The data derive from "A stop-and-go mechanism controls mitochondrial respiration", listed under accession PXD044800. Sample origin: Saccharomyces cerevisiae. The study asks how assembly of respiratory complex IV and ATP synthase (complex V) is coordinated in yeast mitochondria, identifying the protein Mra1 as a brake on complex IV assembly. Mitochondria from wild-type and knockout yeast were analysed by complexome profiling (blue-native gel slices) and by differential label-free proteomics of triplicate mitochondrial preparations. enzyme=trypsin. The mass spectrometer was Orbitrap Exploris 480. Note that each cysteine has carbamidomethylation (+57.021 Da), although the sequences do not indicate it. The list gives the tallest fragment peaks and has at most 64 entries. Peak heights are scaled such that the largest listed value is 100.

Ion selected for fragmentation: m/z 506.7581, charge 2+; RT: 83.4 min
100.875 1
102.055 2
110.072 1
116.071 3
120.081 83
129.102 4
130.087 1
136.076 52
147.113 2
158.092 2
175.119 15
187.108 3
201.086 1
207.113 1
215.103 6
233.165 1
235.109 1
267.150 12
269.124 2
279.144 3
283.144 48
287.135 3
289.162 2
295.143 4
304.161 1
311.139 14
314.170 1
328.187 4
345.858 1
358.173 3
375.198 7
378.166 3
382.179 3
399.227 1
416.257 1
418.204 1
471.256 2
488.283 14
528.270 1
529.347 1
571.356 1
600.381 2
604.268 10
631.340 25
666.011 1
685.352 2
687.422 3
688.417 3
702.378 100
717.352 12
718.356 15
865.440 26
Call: FYAE(+14.02)LAER
Estimated probability: 0.90
Formula: C47H69N11O14 | Theoretical neutral mass: 1011.5025 Da | Precursor error: -0.9 ppm | Intensity explained: 83% | Taxon: Saccharomyces cerevisiae | Observed mass: 1011.502 Da
Identified fragments: 702.378 y6, 120.081 Imm-F, 136.076 Imm-Y, 283.144 a2, 865.440 y7, 631.340 y5, 175.119 y1, 488.283 y4, 311.139 b2, 375.198 y3, 215.103 internal-AE(+14.02), 328.187 internal-AE(+14.02)L, 382.179 b3, 287.135 y2-NH3, 358.173 y3-NH3, 187.108 internal-AE(+14.02)-CO, 378.166 internal-YAE(+14.02), 471.256 y4-NH3, 158.092 y1-NH3, 102.055 Imm-E, 685.352 y6-NH3, 235.109 internal-YA, 201.086 internal-AE, 304.161 y2, 314.170 internal-LAE, 399.227 internal-AE(+14.02)LA, 207.113 internal-YA-CO